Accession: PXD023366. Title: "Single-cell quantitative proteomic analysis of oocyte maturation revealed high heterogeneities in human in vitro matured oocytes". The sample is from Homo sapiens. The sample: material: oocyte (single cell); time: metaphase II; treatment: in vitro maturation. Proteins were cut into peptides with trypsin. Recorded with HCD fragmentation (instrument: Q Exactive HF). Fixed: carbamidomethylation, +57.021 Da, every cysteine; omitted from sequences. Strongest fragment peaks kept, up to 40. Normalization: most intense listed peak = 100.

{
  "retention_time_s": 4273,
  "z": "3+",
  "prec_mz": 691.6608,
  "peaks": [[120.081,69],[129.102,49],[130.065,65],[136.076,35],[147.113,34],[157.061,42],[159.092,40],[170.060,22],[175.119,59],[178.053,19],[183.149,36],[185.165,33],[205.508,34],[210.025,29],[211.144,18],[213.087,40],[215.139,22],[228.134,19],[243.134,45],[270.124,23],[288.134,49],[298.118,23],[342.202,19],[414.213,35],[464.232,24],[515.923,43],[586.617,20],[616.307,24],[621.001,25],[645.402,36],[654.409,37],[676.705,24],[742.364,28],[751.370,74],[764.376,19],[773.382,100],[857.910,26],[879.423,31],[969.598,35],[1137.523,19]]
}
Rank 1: EWPDPAAPITEIVSQPER plus a calcium ion in place of two protons (+37.947 Da), site not determined
How sure: uncertain, 40%
Explained peaks: 175.119 -> y1 | 616.307 -> y5 | 773.382 -> y14++ | 879.423 -> y16++ | 586.617 -> y16+++ | 764.376 -> y14-H2O++ | 298.118 -> b2-H2O | 288.134 -> a2 | 159.092 -> imm(W)